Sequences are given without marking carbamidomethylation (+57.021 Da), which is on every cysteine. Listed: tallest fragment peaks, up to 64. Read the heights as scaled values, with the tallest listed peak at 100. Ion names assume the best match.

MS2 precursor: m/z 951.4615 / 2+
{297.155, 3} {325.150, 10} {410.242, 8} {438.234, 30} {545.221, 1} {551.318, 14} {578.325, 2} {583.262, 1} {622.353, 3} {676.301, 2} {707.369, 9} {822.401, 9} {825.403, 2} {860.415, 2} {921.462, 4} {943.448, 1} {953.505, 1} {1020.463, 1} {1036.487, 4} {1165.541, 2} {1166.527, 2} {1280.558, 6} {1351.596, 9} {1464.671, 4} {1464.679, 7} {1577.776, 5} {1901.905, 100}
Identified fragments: 297.155 a4 | 325.150 b4 | 410.242 a5 | 438.234 b5 | 551.318 b6 | 578.325 y5 | 622.353 b7 | 676.301 y12++ | 707.369 y6 | 822.401 y7 | 860.415 y16++ | 921.462 y8 | 1036.487 y9 | 1165.541 y10 | 1280.558 y11 | 1351.596 y12 | 1464.679 y13 | 1577.776 y14 | 1901.905 precursor
Possible peptides:
1. (-17.03)-QAAALLADEDVDETSSKR	99%
Mods: cyclisation to pyroglutamate on the N-terminus; Calculated mass: 1900.9014 Da; Mass error: +3.7 ppm; Bond coverage: 11 of 17; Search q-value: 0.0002; Residues whose order the peaks leave open: Q1-A2, T14-R18

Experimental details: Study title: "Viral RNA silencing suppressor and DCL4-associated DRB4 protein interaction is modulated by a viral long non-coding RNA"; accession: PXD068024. Derived from Nicotiana benthamiana. Agroinfiltrated leaves; biotin 200 µM for 6 h; RIPA lysis, desalting, streptavidin bead enrichment, on-bead trypsin digestion; nanoElute 2 with timsTOF Pro 2, DDA. Anti-Flag immunoprecipitation runs on Q Exactive Plus. Recorded for this sample: material: leaf; treatment: TurboID-EYFP-p14 (bait); extract: streptavidin enrichment of biotinylated proteins; dose: 200 µM biotin; time: 40 h post-infiltration plus 6 h biotin; method: timsTOF Pro 2, DDA. The sample was digested using trypsin.